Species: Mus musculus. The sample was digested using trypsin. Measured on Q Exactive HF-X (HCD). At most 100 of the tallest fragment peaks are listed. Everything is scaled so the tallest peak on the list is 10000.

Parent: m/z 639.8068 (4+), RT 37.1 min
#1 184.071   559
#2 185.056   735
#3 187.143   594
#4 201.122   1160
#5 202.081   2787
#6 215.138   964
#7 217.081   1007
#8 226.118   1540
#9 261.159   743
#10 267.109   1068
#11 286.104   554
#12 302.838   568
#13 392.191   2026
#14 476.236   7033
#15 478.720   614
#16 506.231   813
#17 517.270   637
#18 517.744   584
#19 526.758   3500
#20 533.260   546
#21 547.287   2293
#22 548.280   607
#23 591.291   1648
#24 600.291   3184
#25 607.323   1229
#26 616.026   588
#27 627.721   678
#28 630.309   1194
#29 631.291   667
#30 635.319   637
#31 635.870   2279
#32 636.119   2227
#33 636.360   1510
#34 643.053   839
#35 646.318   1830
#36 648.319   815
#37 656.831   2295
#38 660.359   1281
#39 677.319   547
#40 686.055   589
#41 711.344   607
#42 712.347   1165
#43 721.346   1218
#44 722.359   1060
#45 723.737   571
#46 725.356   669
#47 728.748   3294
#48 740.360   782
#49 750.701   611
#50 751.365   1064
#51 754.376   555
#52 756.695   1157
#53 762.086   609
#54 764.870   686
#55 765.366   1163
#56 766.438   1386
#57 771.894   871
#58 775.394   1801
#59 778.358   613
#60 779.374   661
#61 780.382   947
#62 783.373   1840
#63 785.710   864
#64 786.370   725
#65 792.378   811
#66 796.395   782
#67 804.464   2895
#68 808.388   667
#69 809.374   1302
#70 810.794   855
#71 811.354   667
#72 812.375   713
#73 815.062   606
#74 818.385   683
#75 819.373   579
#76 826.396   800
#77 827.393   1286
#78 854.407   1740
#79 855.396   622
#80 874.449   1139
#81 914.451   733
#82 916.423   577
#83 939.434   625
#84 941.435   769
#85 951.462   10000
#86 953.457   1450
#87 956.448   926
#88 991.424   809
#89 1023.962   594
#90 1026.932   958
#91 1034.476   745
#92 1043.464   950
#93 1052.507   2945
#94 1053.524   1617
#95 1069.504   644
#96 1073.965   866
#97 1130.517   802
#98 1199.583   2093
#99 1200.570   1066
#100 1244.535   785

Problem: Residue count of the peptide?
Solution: It contains 23 residues.

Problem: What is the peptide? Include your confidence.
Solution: NSSPRSPTNSSEIFTPAHEENVR
Estimated probability: 0.99
Other possibilities: none in contention

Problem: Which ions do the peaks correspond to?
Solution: b2-H2O at 184.071, b2-NH3 at 185.056, b2 at 202.081, int SE at 217.081, int IF at 261.159, int HE at 267.109, y6²⁺ at 392.191, y8²⁺ at 476.236, b10-NH3²⁺ at 506.231, y4 at 517.270, y9-H2O²⁺ at 517.744, y9²⁺ at 526.758, y10-H2O²⁺ at 591.291, y10²⁺ at 600.291, y5 at 646.318, y11-NH3²⁺ at 648.319, y11²⁺ at 656.831, y12-H2O²⁺ at 712.347, y12²⁺ at 721.346, y20³⁺ at 756.695, y13²⁺ at 764.870, y6-H2O at 765.366, y6 at 783.373, y21³⁺ at 785.710, y14²⁺ at 808.388, b8-H2O at 809.374, b8 at 827.393, y7 at 854.407, b9 at 941.435, y8 at 951.462, y9 at 1052.507, y10 at 1199.583, b12 at 1244.535